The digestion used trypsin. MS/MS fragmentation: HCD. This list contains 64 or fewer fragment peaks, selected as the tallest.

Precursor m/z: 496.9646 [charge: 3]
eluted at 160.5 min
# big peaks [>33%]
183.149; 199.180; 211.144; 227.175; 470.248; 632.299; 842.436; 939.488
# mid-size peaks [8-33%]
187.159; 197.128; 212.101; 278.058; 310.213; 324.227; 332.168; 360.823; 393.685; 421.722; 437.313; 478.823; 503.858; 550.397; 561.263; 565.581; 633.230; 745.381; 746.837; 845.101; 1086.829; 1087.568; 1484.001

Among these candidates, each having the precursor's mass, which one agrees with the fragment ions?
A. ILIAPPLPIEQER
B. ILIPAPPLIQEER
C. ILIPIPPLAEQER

Answer: C
The matched b and y ions number 2 for A, 3 for B and 10 for C.

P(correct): 0.99
Fragment ions:
183.149 → int IP-CO
199.180 → a2
211.144 → int IP
227.175 → b2
324.227 → int LIP
421.722 → y7 2+
437.313 → b4
470.248 → y8 2+
550.397 → b5
561.263 → y4
632.299 → y5
745.381 → y6
842.436 → y7
939.488 → y8